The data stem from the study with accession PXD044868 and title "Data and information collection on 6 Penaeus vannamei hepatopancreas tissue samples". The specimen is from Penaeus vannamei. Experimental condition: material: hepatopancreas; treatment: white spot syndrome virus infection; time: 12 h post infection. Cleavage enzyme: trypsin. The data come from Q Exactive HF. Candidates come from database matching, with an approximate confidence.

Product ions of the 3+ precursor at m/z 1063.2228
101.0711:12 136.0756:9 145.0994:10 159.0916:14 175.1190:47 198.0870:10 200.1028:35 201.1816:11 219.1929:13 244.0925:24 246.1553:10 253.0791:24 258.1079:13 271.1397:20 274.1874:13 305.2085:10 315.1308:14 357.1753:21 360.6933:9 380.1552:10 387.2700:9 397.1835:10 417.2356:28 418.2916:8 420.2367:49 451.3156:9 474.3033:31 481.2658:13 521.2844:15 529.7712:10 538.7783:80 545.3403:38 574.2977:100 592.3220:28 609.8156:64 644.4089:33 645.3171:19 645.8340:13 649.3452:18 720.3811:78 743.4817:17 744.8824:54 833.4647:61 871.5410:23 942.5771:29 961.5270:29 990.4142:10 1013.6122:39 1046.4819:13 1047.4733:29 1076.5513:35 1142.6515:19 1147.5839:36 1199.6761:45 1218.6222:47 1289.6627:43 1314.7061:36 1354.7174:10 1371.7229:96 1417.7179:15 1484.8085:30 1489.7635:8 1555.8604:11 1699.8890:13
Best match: (+304.21)-DTAGALQDAAAQAGSALGN(+0.98)GEAAQVVASLVR
Estimated confidence: very strong
Calculated monoisotopic mass: 3186.6424 Da; Intensity explained: 65%; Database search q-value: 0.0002; Source protein: Uncharacterized protein (C7M84_006715, A0A3R7M744); Position in protein: 101-131; Measured neutral mass: 3186.647 Da; Order not fixed by the main ion series: G14-S15
Ion assignments: 175.1190 (y1+), 274.1874 (y2+), 387.2700 (y3+), 474.3033 (y4+), 545.3403 (y5+), 644.4089 (y6+), 743.4817 (y7+), 871.5410 (y8+), 942.5771 (y9+), 1013.6122 (y10+), 1142.6515 (y11+), 1199.6761 (y12+), 1314.7061 (y13+), 1371.7229 (y14+), 1484.8085 (y15+), 1555.8604 (y16+), 1699.8890 (y18+), 420.2367 (b1+), 521.2844 (b2+), 592.3220 (b3+), 649.3452 (b4+), 720.3811 (b5+), 833.4647 (b6+), 961.5270 (b7+), 1076.5513 (b8+), 1147.5839 (b9+), 1218.6222 (b10+), 1289.6627 (b11+), 1417.7179 (b12+), 200.1028 (int AQ), 244.0925 (int QD), 258.1079 (int DAA), 271.1397 (int AAQ), 315.1308 (int QDA), 357.1753 (int LQD), 101.0711 (imm Q)